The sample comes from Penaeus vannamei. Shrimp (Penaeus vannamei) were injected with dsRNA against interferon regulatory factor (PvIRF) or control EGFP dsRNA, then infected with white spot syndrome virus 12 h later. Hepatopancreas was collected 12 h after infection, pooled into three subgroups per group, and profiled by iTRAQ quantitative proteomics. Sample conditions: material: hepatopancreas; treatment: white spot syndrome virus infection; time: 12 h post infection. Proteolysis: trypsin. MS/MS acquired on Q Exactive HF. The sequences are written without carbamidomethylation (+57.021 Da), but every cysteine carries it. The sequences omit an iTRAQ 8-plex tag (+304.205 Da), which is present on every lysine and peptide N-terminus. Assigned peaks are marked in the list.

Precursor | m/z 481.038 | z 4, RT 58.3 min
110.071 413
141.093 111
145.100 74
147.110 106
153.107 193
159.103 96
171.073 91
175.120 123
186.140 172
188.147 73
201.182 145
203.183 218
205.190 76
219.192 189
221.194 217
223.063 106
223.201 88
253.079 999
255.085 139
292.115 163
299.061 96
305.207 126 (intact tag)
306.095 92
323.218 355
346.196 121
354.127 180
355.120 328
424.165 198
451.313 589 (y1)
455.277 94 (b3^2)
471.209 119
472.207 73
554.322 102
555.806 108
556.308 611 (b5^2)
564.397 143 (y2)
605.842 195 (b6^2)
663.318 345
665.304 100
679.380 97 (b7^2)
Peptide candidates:
#1 GKDSDVFIK (prob. 90%)
Elemental formula: C66[13C]21H145N20[15N]3O24 | Monoisotopic mass: 1920.1448 Da | Bond coverage: 5 of 8 | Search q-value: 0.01 | Residues whose order the peaks leave open: G1-D3, S4-D5